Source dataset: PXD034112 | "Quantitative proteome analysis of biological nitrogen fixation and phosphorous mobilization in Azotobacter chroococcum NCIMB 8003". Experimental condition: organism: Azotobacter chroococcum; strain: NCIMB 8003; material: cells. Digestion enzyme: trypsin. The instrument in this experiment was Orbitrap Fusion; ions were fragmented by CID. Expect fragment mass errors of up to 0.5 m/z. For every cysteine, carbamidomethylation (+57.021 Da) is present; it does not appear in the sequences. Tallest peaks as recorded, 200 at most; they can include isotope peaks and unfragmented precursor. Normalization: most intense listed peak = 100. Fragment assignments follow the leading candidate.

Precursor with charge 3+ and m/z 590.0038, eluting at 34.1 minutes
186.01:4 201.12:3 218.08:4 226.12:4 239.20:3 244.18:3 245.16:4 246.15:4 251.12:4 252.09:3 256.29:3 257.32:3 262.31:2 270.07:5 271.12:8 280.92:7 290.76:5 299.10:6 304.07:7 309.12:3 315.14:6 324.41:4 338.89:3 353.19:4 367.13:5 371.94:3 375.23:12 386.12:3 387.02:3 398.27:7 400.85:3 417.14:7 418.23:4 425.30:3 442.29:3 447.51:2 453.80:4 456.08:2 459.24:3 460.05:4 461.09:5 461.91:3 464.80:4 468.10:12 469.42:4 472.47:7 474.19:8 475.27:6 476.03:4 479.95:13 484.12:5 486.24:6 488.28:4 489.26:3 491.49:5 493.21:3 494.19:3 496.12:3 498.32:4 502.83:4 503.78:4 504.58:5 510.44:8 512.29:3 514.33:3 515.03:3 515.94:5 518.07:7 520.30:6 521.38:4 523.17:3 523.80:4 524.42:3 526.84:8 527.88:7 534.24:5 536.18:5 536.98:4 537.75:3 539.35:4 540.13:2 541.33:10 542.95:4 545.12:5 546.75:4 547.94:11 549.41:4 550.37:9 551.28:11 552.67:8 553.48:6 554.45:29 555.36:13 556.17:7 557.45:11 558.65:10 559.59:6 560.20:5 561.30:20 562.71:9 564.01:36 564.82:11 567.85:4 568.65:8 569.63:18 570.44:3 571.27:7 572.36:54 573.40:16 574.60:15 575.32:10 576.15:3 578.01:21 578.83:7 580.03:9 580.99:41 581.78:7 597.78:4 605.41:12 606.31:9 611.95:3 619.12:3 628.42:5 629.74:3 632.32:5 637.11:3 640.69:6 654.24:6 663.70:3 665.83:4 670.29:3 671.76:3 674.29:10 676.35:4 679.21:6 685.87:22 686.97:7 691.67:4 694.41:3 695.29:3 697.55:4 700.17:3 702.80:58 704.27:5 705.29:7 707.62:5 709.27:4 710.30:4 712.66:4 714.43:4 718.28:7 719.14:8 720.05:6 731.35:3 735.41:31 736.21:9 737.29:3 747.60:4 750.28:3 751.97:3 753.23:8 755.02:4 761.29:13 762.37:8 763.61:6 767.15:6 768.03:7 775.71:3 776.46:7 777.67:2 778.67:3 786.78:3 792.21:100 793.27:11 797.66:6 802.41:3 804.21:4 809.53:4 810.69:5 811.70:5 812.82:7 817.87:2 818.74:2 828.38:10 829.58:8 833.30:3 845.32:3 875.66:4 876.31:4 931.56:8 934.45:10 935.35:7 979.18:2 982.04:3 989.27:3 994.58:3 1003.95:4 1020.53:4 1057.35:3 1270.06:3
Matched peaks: 375.23 -> y3 +AER; 561.30 -> y5 +GE; 674.29 -> y6 +L; 564.01 -> y11^2+; 685.87 -> y13^2+ +SR; 735.41 -> y14^2+ +V; 792.21 -> y15^2+ +L; 398.27 -> b4; 809.53 -> b8; 547.94 -> b11^2+ +GEV
Putative IDs: {"GKLVSRPAGEVLGEAER": 0.99}
Intensity explained: 18%
Bond coverage: 8 of 16
Observed mass: 1766.990 Da